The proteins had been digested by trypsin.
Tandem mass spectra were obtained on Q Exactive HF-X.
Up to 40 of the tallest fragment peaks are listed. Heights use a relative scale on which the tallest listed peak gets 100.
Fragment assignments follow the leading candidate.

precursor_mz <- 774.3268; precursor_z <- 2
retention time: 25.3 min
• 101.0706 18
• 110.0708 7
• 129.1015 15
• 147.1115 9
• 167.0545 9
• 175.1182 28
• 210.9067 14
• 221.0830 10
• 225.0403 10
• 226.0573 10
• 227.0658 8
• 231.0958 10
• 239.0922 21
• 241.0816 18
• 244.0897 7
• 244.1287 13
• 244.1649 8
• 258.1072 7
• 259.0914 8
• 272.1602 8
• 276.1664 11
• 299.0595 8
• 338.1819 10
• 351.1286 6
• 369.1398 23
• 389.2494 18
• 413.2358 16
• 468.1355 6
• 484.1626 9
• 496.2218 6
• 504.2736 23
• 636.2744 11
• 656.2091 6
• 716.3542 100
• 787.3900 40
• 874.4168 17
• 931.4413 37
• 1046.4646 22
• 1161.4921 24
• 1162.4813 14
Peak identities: 101.0706 imm Q, 175.1182 y1+, 231.0958 a2+, 241.0816 b2-H2O+, 244.0897 internal-QD, 258.1072 internal-EQ, 259.0914 b2+, 276.1664 y2+, 369.1398 b3-H2O+, 389.2494 y3+, 484.1626 b4-H2O+, 504.2736 y4+, 636.2744 y12-H2O++, 656.2091 b6-H2O+, 716.3542 y6+, 787.3900 y7+, 874.4168 y8+, 931.4413 y9+, 1046.4646 y10+, 1161.4921 y11+
Best hit: EEQDDGSAPDDITR, 99%
Calculated mass: 1546.6383 Da
Share of listed intensity explained: 68%
Bond coverage: 11 of 13
Observed mass: 1546.639 Da
Residues the ladder does not order: P9-D10